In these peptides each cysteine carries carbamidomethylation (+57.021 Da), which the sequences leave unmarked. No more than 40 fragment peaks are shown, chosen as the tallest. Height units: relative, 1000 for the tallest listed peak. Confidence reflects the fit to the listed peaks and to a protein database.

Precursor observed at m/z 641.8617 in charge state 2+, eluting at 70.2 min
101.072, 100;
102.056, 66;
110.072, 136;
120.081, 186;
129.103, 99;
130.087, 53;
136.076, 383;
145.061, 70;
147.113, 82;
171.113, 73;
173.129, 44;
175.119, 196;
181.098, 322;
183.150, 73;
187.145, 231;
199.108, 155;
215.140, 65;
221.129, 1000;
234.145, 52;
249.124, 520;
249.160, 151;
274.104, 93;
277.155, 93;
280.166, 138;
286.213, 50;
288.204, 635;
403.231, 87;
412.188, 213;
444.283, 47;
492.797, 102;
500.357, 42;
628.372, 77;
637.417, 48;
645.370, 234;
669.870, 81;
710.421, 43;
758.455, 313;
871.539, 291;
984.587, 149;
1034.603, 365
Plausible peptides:
* TFYLIK(gg)DIR, probability 0.99
Modifications: a diglycine remnant of ubiquitin on K6 | Molecular formula: C60H95N15O16 | Precursor error: +0.6 ppm | Matched intensity: 65% | Backbone bonds with an ion: 7 of 8 | Order not shown by the fragments: T1-F2
Annotation:
101.072, 100 <none>;
102.056, 66 <none>;
110.072, 136 <none>;
120.081, 186 <imm. F>;
129.103, 99 <none>;
130.087, 53 <none>;
136.076, 383 <imm. Y>;
145.061, 70 <none>;
147.113, 82 <none>;
171.113, 73 <none>;
173.129, 44 <none>;
175.119, 196 <y1>;
181.098, 322 <none>;
183.150, 73 <none>;
187.145, 231 <none>;
199.108, 155 <none>;
215.140, 65 <none>;
221.129, 1000 <a2>;
234.145, 52 <none>;
249.124, 520 <b2>;
249.160, 151 <internal-YL-CO>;
274.104, 93 <none>;
277.155, 93 <internal-YL>;
280.166, 138 <none>;
286.213, 50 <none>;
288.204, 635 <y2>;
403.231, 87 <y3>;
412.188, 213 <b3>;
444.283, 47 <none>;
492.797, 102 <none>;
500.357, 42 <none>;
628.372, 77 <none>;
637.417, 48 <none>;
645.370, 234 <y4>;
669.870, 81 <none>;
710.421, 43 <none>;
758.455, 313 <y5>;
871.539, 291 <y6>;
984.587, 149 <none>;
1034.603, 365 <y7>

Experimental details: This sample is of Homo sapiens origin. Sample details: strain: U2OS; material: cells; treatment: MG132 (proteasome inhibitor); dose: 10 µM; time: 4 h; medium: DMEM with 10% fetal bovine serum; extract: diGly (K-ε-GG) antibody enrichment; fraction: pool P2. The sample was digested using trypsin. Which instrument and fragmentation? Q Exactive and HCD.